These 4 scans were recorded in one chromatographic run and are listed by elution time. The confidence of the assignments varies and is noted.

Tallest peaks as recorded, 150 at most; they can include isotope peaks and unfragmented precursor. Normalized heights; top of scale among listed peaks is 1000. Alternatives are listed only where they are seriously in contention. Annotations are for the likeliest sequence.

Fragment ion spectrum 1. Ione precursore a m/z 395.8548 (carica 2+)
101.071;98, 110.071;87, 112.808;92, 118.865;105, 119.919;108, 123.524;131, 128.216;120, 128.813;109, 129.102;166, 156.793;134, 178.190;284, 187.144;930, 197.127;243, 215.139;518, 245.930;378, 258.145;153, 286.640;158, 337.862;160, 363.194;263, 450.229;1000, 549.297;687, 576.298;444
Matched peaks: no assignments
Assignment: unassigned

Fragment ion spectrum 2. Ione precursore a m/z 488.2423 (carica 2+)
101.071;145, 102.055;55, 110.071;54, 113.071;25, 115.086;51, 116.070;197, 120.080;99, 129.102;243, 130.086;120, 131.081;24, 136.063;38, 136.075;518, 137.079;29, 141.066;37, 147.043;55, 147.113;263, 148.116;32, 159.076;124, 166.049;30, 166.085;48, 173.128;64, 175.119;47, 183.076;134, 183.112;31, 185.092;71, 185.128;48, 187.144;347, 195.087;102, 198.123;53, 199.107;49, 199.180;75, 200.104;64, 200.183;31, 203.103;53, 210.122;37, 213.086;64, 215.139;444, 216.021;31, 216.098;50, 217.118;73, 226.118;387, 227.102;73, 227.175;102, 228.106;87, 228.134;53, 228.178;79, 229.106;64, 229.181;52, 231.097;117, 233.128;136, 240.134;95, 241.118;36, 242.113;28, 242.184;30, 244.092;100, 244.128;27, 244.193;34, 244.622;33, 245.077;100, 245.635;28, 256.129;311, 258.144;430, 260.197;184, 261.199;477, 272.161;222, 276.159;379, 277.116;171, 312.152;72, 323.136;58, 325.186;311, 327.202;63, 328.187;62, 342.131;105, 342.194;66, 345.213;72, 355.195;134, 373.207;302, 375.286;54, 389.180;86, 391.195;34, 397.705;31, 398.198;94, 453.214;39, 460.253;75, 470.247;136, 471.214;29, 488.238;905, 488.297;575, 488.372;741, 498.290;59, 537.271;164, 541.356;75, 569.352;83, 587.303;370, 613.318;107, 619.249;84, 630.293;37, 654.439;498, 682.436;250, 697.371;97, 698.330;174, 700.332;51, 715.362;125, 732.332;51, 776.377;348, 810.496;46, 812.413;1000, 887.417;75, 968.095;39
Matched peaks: 147.11 y1 +K, 276.16 y2 +E, 244.62 y4^2 +PD, 587.30 y5 +V, 715.36 y6 +Q, 812.41 y7 +P, 389.18 b3 +YPQ, 700.33 b6 +VPD, 129.10 y1-H2O, 130.09 y1-NH3, 258.14 y2-H2O, 471.21 y4-NH3, 698.33 y6-NH3, 397.71 y7-H2O^2, 398.20 y7-NH3^2, 470.25 b4-H2O, 233.13 a2, 325.19 int(PQV), 342.13 int(PDE), 101.07 Q immonium, 102.06 E immonium, 136.08 Y immonium, 137.08 Y immonium isotope, 148.12 y1 isotope
Assignment: YPQVPDEK (90%)
Precursor error: -0.9 ppm

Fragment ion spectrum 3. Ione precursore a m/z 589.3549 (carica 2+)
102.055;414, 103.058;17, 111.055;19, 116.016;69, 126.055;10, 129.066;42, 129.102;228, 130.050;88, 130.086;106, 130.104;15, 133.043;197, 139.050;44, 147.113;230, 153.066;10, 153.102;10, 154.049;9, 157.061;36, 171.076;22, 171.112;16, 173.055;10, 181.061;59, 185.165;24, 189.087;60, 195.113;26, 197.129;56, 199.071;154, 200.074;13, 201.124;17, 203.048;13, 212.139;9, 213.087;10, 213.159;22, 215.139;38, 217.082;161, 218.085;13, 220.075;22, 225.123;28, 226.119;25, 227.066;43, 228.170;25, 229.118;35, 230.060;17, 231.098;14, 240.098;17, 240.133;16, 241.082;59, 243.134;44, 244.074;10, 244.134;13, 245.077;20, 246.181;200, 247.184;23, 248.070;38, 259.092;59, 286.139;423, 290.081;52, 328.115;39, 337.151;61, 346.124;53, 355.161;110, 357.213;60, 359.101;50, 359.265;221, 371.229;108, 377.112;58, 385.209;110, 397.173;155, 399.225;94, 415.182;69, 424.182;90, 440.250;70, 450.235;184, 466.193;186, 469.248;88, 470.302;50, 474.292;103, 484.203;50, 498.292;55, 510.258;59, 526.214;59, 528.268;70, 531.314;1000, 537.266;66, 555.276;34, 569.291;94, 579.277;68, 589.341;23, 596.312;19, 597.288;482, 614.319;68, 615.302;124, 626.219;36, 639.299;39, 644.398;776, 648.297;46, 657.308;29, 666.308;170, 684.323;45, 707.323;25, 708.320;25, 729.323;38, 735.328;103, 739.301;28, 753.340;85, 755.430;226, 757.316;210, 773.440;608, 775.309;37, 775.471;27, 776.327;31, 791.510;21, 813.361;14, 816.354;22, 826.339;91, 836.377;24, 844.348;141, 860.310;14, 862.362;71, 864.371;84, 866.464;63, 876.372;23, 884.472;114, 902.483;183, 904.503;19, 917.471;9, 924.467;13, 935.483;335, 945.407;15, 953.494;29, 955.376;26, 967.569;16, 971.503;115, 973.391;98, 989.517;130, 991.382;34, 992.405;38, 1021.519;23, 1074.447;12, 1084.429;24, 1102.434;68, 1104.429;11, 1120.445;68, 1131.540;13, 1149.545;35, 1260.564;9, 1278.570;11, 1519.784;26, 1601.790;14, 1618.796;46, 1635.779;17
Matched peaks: no assignments
Assignment: no peptide assigned

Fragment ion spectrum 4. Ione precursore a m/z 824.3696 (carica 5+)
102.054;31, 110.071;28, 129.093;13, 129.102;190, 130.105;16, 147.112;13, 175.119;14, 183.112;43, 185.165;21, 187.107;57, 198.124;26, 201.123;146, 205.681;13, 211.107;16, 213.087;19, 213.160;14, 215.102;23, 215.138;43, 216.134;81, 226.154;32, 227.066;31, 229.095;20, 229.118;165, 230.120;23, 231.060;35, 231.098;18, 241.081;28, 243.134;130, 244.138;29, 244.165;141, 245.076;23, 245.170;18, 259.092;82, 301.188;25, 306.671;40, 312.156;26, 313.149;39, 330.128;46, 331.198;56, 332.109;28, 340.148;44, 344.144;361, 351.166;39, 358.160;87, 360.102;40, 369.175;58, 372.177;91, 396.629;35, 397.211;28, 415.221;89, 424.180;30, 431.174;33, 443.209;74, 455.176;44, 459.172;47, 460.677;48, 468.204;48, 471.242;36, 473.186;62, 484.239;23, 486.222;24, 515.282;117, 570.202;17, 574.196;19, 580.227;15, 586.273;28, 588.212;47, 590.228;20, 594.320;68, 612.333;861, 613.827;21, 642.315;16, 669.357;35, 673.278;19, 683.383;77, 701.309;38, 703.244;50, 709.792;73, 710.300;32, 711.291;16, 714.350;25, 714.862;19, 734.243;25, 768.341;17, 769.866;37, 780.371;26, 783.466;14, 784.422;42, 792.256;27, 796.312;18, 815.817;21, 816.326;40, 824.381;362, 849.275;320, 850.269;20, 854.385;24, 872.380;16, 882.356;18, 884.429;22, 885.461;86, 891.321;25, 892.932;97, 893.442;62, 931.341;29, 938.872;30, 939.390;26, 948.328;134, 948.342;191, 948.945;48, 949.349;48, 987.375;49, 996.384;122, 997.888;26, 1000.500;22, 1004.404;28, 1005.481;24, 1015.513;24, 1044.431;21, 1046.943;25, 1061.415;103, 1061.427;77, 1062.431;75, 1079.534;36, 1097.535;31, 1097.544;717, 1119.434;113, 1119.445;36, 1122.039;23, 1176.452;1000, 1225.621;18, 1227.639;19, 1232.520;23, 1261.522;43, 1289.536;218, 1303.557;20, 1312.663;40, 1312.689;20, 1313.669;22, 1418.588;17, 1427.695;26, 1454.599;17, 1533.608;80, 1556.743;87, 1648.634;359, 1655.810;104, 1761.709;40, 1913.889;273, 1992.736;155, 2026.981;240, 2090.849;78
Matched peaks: no assignments
Assignment: no reliable match

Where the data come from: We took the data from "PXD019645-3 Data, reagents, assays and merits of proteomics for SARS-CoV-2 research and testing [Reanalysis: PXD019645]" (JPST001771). Recorded for this sample: material: cells. Proteins were digested with trypsin. Source instrument: Orbitrap Fusion Lumos.